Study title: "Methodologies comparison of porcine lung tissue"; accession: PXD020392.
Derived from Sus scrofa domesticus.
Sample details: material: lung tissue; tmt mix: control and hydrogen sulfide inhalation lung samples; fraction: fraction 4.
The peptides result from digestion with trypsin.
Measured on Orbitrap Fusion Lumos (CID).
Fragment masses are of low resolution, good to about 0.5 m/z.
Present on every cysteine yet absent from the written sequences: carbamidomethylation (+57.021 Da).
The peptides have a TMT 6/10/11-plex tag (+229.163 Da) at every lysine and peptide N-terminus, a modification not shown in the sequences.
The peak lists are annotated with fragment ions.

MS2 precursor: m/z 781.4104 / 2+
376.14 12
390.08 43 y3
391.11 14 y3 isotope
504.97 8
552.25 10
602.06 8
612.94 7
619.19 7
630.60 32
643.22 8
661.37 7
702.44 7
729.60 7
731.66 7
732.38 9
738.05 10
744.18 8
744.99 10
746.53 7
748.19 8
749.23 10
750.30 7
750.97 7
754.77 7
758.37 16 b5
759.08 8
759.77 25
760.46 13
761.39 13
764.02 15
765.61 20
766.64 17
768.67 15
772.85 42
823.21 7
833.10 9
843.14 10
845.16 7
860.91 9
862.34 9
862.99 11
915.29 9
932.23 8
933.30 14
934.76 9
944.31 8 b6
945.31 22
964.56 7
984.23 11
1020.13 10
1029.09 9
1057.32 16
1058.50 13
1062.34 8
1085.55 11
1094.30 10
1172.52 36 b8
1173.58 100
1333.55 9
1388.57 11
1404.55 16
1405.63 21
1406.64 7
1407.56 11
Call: GTLEQWIDSQR (good)
Modified residues: only the fixed ones
Molecular formula: C65[13C]4H109N18[15N]O22
Precursor error: -2.3 ppm
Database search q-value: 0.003
Observed mass: 1560.806 Da